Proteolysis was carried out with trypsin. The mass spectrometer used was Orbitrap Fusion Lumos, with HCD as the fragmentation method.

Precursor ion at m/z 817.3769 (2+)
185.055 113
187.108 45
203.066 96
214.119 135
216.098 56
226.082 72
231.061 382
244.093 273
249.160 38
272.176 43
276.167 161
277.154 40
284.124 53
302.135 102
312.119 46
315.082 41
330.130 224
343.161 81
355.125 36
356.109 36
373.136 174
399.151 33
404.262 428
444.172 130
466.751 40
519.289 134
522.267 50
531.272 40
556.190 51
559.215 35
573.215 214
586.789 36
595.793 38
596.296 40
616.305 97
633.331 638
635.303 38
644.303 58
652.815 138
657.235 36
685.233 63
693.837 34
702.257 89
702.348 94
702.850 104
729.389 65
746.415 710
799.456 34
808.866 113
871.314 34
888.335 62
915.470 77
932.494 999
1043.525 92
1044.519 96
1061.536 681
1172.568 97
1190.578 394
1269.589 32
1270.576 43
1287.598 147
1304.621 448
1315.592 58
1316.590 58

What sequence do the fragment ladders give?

Taking the precursor at m/z 817.3769 with its charge of 2+, we get a neutral mass of 1632.739 Da.

The y series is read from the C-terminus and starts from water plus a proton (19.018):
y2 276.167: +257.149 = maybe E + K, or R + T; order not shown
y3 404.262: +128.095 = K
y4 519.289: +115.027 = D
y5 633.331: +114.042 = N
y6 746.415: +113.084 = L/I
y7 932.494: +186.079 = W
y8 1061.536: +129.042 = E
y9 1190.578: +129.042 = E
y10 1304.621: +114.043 = N
Going from the last y ion to the whole peptide (MH+): 329.13 = a gap (residues unknown)

b ions read from the N-terminal end; the starting point is a proton (1.007):
b2 231.061: +230.054 = tentatively D + D
b3 330.130: +99.069 = V
b4 444.172: +114.042 = N
b5 573.215: +129.043 = E
b6 702.257: +129.042 = E
b7 888.335: +186.078 = W

What the steps support is <gap 230.054>VNEEWLNDK<gap 257.149>; they leave the rest open. Each L may be isoleucine.

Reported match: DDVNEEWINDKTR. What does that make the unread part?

Gap 230.054 -> DD (230.054)
Gap 257.149 -> TR (257.149)
Total: 1632.738 Da calculated, 1632.739 Da from the precursor.

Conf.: confident
Explained peaks: 203.066 -> a2 | 214.119 -> int(VN) | 216.098 -> int(NE-28) | 226.082 -> int(NE-18) | 231.061 -> b2 | 244.093 -> int(NE) | 276.167 -> y2 | 302.135 -> a3 | 312.119 -> b3-18 | 330.130 -> b3 | 343.161 -> int(VNE) | 355.125 -> int(NEE-18) | 373.136 -> int(NEE) | 404.262 -> y3 | 444.172 -> b4 | 466.751 -> y7(2+) | 519.289 -> y4 | 522.267 -> y8-18(2+) | 531.272 -> y8(2+) | 556.190 -> b5-17 | 559.215 -> int(NEEW) | 573.215 -> b5 | 586.789 -> y9-18(2+) | 595.793 -> y9(2+) | 596.296 -> y9(2+) M+1 | 616.305 -> y5-17 | 633.331 -> y5 | 644.303 -> y10-17(2+) | 652.815 -> y10(2+) | 685.233 -> b6-17 | 693.837 -> y11-17(2+) | 702.257 -> b6 | 702.348 -> y11(2+) | 702.850 -> y11(2+) M+1 | 729.389 -> y6-17 | 746.415 -> y6 | 808.866 -> p-17(2+) | 871.314 -> b7-17 | 888.335 -> b7 | 915.470 -> y7-17 | 932.494 -> y7 | 1043.525 -> y8-18 | 1044.519 -> y8-17 | 1061.536 -> y8 | 1172.568 -> y9-18 | 1190.578 -> y9 | 1287.598 -> y10-17 | 1304.621 -> y10